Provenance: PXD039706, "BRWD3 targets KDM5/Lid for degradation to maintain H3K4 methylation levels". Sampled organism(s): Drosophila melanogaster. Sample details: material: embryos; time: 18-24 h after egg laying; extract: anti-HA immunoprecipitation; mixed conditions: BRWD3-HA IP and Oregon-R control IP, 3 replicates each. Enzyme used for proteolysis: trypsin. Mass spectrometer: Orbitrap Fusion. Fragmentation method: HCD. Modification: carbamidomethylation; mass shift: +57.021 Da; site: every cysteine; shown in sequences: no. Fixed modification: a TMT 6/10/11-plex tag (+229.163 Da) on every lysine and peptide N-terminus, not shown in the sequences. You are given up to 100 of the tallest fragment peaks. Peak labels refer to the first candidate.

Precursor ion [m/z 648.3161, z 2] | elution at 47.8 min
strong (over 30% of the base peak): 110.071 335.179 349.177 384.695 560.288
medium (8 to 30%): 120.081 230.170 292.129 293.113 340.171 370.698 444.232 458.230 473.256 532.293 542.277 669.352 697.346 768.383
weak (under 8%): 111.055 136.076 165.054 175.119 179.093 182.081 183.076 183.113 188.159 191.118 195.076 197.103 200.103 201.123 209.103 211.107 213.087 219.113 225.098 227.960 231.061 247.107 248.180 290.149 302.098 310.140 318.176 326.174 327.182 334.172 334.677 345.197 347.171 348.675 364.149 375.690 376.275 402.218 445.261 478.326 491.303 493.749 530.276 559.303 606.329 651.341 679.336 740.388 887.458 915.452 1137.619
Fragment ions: y1 +Y (182.081); y2 +Q (310.140); b1 +D (345.197); b2 +G (402.218); b3 +A (473.256); b4 +S (560.288); b5 +H (697.346); b5++ (349.177); b6 +A (768.383); b6++ (384.695); b7 +F (915.452); b7++ (458.230); b8++ +A (493.749); y2-H2O (292.129); y2-NH3 (293.113); y3-NH3 (364.149); b4-H2O (542.277); b5-H2O (679.336); b5-H2O++ (340.171); b6-H2O++ (375.690); a3 (445.261); a4 (532.293); a5 (669.352); a6 (740.388); a7 (887.458); int. AF-CO (191.118); int. SH-CO (197.103); int. AQ (200.103); int. HA (209.103); int. AF (219.113); int. SH (225.098); int. AFA (290.149); int. FAQ (347.171); immonium H (110.071); immonium F (120.081); immonium Y (136.076); intact tag (230.170)
Candidate: DGASHAFAQY [almost certain]
Formula: C55[13C]4H83N14[15N]O18; Mass error: +2.4 ppm; Organism: Drosophila melanogaster; Termini: one end was not made by the enzyme